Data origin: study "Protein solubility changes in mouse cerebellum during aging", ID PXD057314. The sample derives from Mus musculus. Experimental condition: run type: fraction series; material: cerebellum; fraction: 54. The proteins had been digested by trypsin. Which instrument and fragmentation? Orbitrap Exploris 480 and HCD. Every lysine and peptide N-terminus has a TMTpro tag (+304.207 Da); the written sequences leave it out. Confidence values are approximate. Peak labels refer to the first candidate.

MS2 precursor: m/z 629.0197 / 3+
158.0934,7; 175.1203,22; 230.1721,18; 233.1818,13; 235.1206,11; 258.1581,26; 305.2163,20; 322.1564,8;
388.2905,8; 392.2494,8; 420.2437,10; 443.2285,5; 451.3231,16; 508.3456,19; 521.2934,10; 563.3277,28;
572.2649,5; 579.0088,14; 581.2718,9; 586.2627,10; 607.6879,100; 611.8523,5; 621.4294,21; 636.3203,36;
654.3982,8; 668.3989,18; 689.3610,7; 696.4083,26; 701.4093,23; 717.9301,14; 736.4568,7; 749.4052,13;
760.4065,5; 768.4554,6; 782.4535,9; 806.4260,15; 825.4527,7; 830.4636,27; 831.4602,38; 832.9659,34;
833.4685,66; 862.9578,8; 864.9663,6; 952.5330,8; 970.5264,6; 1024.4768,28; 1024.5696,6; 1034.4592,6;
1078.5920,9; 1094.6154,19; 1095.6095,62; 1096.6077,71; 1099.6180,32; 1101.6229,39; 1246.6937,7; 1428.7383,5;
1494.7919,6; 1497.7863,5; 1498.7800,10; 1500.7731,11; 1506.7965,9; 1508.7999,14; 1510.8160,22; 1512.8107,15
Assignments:
m/z 175.1203: y1 +R
m/z 322.1564: y2 +M(+15.99)
m/z 760.4065: y6
m/z 420.2437: b1 +D
m/z 563.3277: b5^2
m/z 611.8523: b6^2 +P
m/z 668.3989: b7^2 +I
m/z 717.9301: b8^2 +V
m/z 782.4535: b9^2 +E
m/z 158.0934: y1-NH3
m/z 258.1581: y2-CH4SO
m/z 696.4083: y6-CH4SO
m/z 825.4527: y7-CH4SO
m/z 392.2494: a1
m/z 607.6879: prec-CH4SO^3
m/z 305.2163: tag ion
ID: DGSKEPIVEM(+15.99)R [0.90]
Mods: oxidation on M10; Chemical formula: C68[13C]14H139N17[15N]4O26S; Error: +5.3 ppm; Cleavages seen: 7 of 10; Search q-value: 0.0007; Observed mass: 1884.037 Da